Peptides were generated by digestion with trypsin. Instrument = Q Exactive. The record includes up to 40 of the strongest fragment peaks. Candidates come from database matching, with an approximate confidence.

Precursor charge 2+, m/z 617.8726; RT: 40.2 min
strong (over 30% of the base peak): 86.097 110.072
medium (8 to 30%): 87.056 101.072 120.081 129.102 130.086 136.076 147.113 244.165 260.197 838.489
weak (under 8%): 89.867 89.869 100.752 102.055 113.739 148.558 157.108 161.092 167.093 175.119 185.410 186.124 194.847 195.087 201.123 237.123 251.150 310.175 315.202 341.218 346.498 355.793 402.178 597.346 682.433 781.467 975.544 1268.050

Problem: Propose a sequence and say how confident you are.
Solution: RLVNNIAGHLK (confidence 0.99)

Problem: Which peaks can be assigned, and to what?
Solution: [(147.113, "y1"), (260.197, "y2"), (597.346, "b5"), (781.467, "b7"), (838.489, "b8"), (975.544, "b9"), (129.102, "y1-H2O"), (130.086, "y1-NH3"), (167.093, "internal GH-CO"), (195.087, "internal GH"), (251.150, "internal HL"), (86.097, "imm L/I"), (87.056, "imm N"), (110.072, "imm H")]

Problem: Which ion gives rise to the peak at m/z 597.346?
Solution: The signal at m/z 597.346 is annotated b5: the first 5 residues (RLVNN), charge 1+.

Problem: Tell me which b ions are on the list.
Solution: b5, b7, b8 and b9.

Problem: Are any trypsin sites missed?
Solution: The chain stayed uncut after R1, which makes 1.